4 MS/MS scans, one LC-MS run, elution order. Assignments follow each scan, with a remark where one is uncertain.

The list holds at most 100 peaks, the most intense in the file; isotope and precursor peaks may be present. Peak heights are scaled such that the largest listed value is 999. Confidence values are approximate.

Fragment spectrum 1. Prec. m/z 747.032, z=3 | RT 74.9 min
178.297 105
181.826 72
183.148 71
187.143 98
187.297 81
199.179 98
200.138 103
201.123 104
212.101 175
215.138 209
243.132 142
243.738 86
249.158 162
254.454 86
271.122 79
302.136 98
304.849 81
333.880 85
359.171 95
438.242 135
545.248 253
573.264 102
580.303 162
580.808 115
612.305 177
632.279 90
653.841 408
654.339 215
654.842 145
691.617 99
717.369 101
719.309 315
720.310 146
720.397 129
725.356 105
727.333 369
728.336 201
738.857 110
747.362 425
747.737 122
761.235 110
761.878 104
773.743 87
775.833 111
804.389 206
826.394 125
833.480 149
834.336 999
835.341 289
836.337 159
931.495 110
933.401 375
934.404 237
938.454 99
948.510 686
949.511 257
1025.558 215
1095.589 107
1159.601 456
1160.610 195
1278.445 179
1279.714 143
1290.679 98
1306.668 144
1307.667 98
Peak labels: 545.248 y4+, 632.279 y5+, 719.309 y6+, 834.336 y7+, 933.401 y8+, 243.132 b2+, 720.397 b6+, 833.480 b7+, 948.510 b8+, 1159.601 b10+, 580.303 b10++, 1306.668 b11+, 653.841 b11++, 215.138 a2+, 212.101 internal-PN, 359.171 internal-PNF, 573.264 internal-PNFVD, 580.808 b10++ iso1, 654.339 b11++ iso1, 654.842 b11++ iso2, 720.310 y6+ iso1, 835.341 y7+ iso1, 836.337 y7+ iso2, 934.404 y8+ iso1, 949.511 b8+ iso1, 1160.610 b10+ iso1, 1307.667 b11+ iso1
Interpretation: IELLHNIDPNFVDSSPC[Carbamidomethyl]P[Oxidation]R - outside chance or IELLHNIDPNFVDSSP[Oxidation]C[Carbamidomethyl]PR - outside chance

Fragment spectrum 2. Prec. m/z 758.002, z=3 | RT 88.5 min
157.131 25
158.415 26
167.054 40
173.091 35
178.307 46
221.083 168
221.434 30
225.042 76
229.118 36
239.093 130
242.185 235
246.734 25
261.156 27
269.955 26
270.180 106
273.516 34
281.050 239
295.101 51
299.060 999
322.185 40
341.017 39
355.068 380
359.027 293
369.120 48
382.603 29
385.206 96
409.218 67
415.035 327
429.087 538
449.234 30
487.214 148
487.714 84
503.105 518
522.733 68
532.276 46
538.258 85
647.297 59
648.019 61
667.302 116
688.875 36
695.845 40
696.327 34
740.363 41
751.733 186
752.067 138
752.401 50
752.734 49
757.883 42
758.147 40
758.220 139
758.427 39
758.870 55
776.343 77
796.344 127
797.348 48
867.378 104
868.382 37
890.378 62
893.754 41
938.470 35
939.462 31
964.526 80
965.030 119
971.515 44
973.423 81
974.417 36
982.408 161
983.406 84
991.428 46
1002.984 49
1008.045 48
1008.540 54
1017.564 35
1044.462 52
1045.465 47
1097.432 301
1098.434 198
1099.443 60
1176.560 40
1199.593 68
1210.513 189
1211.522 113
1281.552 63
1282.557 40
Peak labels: 322.185 y2+, 409.218 y3+, 538.258 y4+, 667.302 y5+, 796.344 y6+, 867.378 y7+, 982.408 y8+, 1097.432 y9+, 1210.513 y10+, 1281.552 y11+, 270.180 b2+, 385.206 b3+, 532.276 b4+, 647.297 b5+, 776.343 b6+, 890.378 b7+, 991.428 b8+, 973.423 b8-H2O+, 1044.462 b9-H2O+, 242.185 a2+, 797.348 y6+ iso1, 868.382 y7+ iso1, 983.406 y8+ iso1, 1045.465 b9-H2O+ iso1, 1098.434 y9+ iso1, 1099.443 y9+ iso2, 1211.522 y10+ iso1, 1282.557 y11+ iso1
Interpretation: [Carbamidomethyl]-VIDFDENTALDDAEEESFR - favoured

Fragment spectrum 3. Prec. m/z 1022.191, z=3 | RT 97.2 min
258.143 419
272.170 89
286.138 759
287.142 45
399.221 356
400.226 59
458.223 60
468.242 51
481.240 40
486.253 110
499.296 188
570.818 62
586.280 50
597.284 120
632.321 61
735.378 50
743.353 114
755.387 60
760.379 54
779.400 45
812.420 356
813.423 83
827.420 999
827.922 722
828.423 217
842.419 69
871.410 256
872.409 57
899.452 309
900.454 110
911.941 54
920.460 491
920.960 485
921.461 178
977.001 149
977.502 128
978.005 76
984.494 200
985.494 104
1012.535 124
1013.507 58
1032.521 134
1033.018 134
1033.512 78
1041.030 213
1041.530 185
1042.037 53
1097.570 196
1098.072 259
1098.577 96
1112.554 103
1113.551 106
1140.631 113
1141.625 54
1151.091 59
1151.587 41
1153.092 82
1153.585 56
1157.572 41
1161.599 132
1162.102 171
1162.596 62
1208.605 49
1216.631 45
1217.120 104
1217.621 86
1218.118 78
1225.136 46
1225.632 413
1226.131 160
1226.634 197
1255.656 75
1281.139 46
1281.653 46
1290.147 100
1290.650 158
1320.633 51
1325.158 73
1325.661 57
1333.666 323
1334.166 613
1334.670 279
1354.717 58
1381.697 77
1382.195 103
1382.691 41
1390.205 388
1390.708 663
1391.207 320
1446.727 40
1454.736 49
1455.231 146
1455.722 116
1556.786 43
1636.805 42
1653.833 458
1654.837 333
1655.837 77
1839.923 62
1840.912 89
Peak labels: 272.170 y2+, 499.296 y4+, 812.420 y7+, 899.452 y8+, 1012.535 y9+, 1140.631 y10+, 570.818 y10++, 1255.656 y11+, 1354.717 y12+, 735.378 y13++, 1556.786 y14+, 1653.833 y15+, 827.420 y15++, 1839.923 y16+, 920.460 y16++, 977.001 y17++, 1041.030 y18++, 1097.570 y19++, 1161.599 y20++, 1290.147 y22++, 1333.666 y23++, 1390.205 y24++, 1454.736 y25++, 286.138 b2+, 399.221 b3+, 486.253 b4+, 743.353 b6+, 871.410 b7+, 984.494 b8+, 1112.554 b9+, 1225.632 b10+, 1636.805 y15-NH3+, 911.941 y16-NH3++, 1032.521 y18-NH3++, 1153.092 y20-NH3++, 1216.631 y21-H2O++, 1281.139 y22-H2O++, 1325.158 y23-NH3++, 1381.697 y24-NH3++, 468.242 b4-H2O+, 597.284 b5-H2O+, 1208.605 b10-NH3+, 1217.120 b21-H2O++, 258.143 a2+, 458.223 internal-LSEQ, 287.142 b2+ iso1, 400.226 b3+ iso1, 813.423 y7+ iso1, 827.922 y15++ iso1, 828.423 y15++ iso2, 872.409 b7+ iso1, 900.454 y8+ iso1, 920.960 y16++ iso1, 921.461 y16++ iso2, 977.502 y17++ iso1, 978.005 y17++ iso2, 985.494 b8+ iso1, 1033.018 y18-NH3++ iso1, 1033.512 y18-NH3++ iso2, 1041.530 y18++ iso1, 1042.037 y18++ iso2, 1098.072 y19++ iso1, 1098.577 y19++ iso2, 1113.551 b9+ iso1, 1141.625 y10+ iso1, 1153.585 y20-NH3++ iso1, 1162.102 y20++ iso1, 1162.596 y20++ iso2, 1217.621 b21-H2O++ iso1, 1218.118 b21-H2O++ iso2, 1226.634 b10+ iso1, 1290.650 y22++ iso1, 1325.661 y23-NH3++ iso1, 1334.166 y23++ iso1, 1334.670 y23++ iso2, 1382.195 y24-NH3++ iso1, 1382.691 y24-NH3++ iso2, 1390.708 y24++ iso1, 1391.207 y24++ iso2, 1455.231 y25++ iso1, 1455.722 y25++ iso2, 1654.837 y15+ iso1, 1655.837 y15+ iso2, 1840.912 y16+ iso1
Interpretation: [Carbamidomethyl]-VELSEQQLQLWPSDVDKLSPTDNLPR - probable
Modified residues: carbamidomethylation on the N-terminus; Theoretical neutral mass: 3063.5513 Da; Explained intensity: 94%; Bond coverage: 20 of 25; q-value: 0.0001; Protein match: 2',3'-cyclic-nucleotide 3'-phosphodiesterase (CNP, P09543); Order taken from the database: E5-Q6, P20-D22, N23-L24, P25-R26

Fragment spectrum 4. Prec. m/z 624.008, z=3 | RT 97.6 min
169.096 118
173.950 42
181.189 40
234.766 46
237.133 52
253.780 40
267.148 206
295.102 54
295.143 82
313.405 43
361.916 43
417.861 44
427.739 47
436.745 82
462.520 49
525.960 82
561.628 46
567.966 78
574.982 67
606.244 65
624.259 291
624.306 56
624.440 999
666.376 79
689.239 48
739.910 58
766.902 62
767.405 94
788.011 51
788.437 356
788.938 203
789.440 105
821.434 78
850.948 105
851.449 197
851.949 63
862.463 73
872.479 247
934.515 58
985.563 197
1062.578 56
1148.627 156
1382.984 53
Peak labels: 821.434 y7+, 934.515 y8+, 1062.578 y9+, 666.376 y12++, 739.910 y13++, 788.437 y14++, 525.960 y14+++, 574.982 y15+++, 295.143 b2+, 267.148 a2+, 788.938 y14++ iso1, 789.440 y14++ iso2
Interpretation: FFPFGLVQLSSDLSK[Carbamidomethyl]K - outside chance or FFPFGLVQLSSD[Carbamidomethyl]LSKK - outside chance

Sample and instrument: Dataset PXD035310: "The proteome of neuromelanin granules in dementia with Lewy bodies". organism=Homo sapiens. Digestion was done with trypsin. Note that the data were acquired on Orbitrap Fusion Lumos with HCD fragmentation.